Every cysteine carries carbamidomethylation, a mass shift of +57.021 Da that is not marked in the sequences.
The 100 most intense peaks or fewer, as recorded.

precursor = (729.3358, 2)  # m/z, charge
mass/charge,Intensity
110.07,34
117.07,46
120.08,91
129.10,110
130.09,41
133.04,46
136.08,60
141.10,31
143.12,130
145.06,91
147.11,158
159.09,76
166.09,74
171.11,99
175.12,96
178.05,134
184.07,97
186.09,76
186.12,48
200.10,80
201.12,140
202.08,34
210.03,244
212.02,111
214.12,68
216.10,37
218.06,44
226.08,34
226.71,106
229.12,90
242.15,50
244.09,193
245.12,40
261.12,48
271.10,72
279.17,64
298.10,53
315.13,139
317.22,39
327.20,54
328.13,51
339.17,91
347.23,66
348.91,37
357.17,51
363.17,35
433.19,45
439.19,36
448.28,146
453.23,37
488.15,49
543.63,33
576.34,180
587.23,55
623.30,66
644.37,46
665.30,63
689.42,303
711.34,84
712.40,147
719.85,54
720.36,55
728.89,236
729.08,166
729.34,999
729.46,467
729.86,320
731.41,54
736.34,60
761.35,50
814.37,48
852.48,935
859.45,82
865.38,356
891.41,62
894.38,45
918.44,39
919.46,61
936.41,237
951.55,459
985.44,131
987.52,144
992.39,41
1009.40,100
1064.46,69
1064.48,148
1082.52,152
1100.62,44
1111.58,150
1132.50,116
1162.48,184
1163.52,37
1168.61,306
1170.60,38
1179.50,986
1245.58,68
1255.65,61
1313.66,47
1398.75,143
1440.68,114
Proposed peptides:
1. AVDQHNAEAQDIF (99%)
Mass error: -0.8 ppm | Share of listed intensity explained: 29% | Protein match: Kinesin-like protein KIF11 (KIF11, P52732) | Taxon: Homo sapiens | Neutral mass: 1456.657 Da | Cleavage: one end was not made by the enzyme | Order not fixed by the main ion series: A1-V2, D3-N6
Assigned peaks: 110.07 [imm. H] | 120.08 [imm. F] | 143.12 [a2] | 166.09 [y1] | 171.11 [b2] | 279.17 [y2] | 315.13 [internal NAE] | 665.30 [b6] | 729.34 [precursor(2+)] | 736.34 [b7] | 865.38 [b8] | 936.41 [b9] | 1064.48 [b10] | 1162.48 [b11-NH3] | 1179.50 [b11]

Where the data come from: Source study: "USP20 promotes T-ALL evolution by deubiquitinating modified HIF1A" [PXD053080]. The sample was taken from Homo sapiens. The sample: material: cell lysate immunoprecipitate; genotype: USP20-Flag overexpression; treatment: control IgG pull-down. Proteins were digested with trypsin. For these measurements the instrument was Orbitrap Exploris 480. Multiply charged fragments may be listed at their singly charged m/z, since the data were charge-deconvoluted.